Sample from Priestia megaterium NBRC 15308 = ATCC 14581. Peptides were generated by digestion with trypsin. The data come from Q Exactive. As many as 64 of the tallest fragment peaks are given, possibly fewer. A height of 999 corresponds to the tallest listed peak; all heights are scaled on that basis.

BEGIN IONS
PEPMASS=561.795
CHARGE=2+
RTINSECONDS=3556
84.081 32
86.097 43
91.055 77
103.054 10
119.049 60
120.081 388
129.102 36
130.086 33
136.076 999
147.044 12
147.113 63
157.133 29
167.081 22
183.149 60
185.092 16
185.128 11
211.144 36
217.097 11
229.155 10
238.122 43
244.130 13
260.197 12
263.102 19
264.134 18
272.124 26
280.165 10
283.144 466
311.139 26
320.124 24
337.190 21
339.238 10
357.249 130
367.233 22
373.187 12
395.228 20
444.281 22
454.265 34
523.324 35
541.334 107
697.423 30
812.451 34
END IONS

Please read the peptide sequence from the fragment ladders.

For precursor m/z 561.795 and charge 2+: neutral mass 1121.575 Da.

y ladder from the C-terminus, baseline water + proton = 19.018:
y1 147.113: +128.095 = K
y2 260.197: +113.084 = L/I
y3 357.249: +97.052 = P
y4 444.281: +87.032 = S
y5 541.334: +97.053 = P
y? 697.423: +156.089 = perhaps R, or G + V (order unknown)
y? 812.451: +115.028 = D
The gap from the last y ion to the whole peptide (MH+) is 310.13, which corresponds to perhaps F + Y (order unknown)

Putting the steps together: <310.13>D<156.089>PSPLK. This is not a full sequence. Any L could be I.

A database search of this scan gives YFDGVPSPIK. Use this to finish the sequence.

YF accounts for the 310.13 gap (calc. 310.132).
GV accounts for the 156.089 gap (calc. 156.090).
Its calculated mass is 1121.576 Da, and the precursor gives 1121.575.

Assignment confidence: confident
Ions assigned: immonium K-NH3 = 84.081; immonium L/I = 86.097; immonium F = 120.081; y1-H2O = 129.102; y1-NH3 = 130.086; immonium Y = 136.076; y1 = 147.113; internal-PS-H2O = 167.081; internal-PI-CO = 183.149; internal-PS = 185.092; internal-PI = 211.144; y2 = 260.197; internal-FD = 263.102; internal-DGV = 272.124; a2 = 283.144; b2 = 311.139; internal-FDG = 320.124; y3-H2O = 339.238; y3 = 357.249; internal-PSPI = 395.228; y4 = 444.281; y5-H2O = 523.324; y5 = 541.334; y7 = 697.423; y8 = 812.451